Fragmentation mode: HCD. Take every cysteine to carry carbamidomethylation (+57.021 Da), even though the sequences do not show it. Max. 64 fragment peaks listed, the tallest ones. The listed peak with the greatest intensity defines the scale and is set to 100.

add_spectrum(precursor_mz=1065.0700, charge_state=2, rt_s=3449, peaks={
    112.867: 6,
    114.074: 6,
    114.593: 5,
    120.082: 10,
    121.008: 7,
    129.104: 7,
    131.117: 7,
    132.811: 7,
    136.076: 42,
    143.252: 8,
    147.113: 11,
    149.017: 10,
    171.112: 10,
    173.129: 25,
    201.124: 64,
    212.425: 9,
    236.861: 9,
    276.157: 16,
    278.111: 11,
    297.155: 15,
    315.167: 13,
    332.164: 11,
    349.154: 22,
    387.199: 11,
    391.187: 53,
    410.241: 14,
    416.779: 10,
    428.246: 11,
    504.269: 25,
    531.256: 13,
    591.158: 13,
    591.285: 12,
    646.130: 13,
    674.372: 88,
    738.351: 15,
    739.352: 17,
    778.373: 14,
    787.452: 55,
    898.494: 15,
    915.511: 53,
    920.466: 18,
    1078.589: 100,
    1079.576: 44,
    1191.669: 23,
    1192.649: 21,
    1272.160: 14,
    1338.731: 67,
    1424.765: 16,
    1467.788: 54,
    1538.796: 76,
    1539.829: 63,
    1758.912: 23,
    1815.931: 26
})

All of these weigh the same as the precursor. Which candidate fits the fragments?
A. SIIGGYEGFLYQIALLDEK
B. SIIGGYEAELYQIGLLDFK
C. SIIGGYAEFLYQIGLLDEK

Answer: C
Matching b and y ions: 9 for A, 7 for B and 16 for C.

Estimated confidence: 0.90
Marked peaks: 120.082 (imm(F)), 129.104 (y1-H2O), 136.076 (imm(Y)), 147.113 (y1), 171.112 (int(IG)), 173.129 (a2), 201.124 (b2), 276.157 (y2), 349.154 (int(GGYA)), 391.187 (y3), 410.241 (b5-H2O), 428.246 (b5), 504.269 (y4), 674.372 (y6), 787.452 (y7), 898.494 (y8-NH3), 915.511 (y8), 920.466 (b9-H2O), 1078.589 (y9), 1191.669 (y10), 1338.731 (y11), 1467.788 (y12), 1538.796 (y13), 1758.912 (y15), 1815.931 (y16)